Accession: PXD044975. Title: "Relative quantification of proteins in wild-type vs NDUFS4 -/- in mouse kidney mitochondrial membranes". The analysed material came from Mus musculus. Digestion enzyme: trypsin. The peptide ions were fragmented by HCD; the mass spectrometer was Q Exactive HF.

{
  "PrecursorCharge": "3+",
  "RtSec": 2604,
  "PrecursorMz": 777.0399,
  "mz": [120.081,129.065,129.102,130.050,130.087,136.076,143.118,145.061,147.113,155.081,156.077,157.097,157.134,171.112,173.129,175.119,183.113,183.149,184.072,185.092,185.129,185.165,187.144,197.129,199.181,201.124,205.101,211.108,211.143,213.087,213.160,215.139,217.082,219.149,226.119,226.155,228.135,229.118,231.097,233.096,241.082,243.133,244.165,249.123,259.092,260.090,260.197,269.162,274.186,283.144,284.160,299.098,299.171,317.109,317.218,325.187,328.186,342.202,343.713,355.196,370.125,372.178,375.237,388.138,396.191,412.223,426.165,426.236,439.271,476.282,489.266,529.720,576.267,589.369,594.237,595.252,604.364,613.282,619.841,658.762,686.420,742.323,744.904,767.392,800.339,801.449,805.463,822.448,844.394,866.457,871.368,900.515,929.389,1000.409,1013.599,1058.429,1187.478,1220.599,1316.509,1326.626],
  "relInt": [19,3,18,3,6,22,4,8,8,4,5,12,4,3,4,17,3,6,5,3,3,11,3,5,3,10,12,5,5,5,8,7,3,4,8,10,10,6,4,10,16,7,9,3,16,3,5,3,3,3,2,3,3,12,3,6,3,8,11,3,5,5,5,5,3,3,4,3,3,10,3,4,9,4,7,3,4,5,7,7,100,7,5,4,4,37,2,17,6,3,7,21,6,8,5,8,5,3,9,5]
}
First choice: GSGDPKEEEEEELVDPLTTVR - 99%
Mods: none; Elemental formula: C97H157N25O41; Mass error: +0.4 ppm; Share of listed intensity explained: 43%; Bond coverage: 15 of 20; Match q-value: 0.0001; Neutral mass: 2328.098 Da
Peak labels: {"145.061": "b2", "175.119": "y1", "184.072": "b3-H2O", "260.090": "int. SGD", "274.186": "y2", "299.098": "b4-H2O", "317.109": "b4", "328.186": "int. LVD", "342.202": "int. ELV", "343.713": "y6 2+", "355.196": "int. PKE", "370.125": "int. EEE-H2O", "372.178": "int. EEL", "375.237": "y3", "388.138": "int. EEE", "476.282": "y4", "529.720": "b10 2+", "589.369": "y5", "594.237": "b11 2+", "613.282": "int. PKEEE", "658.762": "b12 2+", "686.420": "y6", "742.323": "int. PKEEEE", "800.339": "b8", "801.449": "y7", "900.515": "y8", "929.389": "b9", "1013.599": "y9", "1058.429": "b10", "1187.478": "b11", "1316.509": "b12"}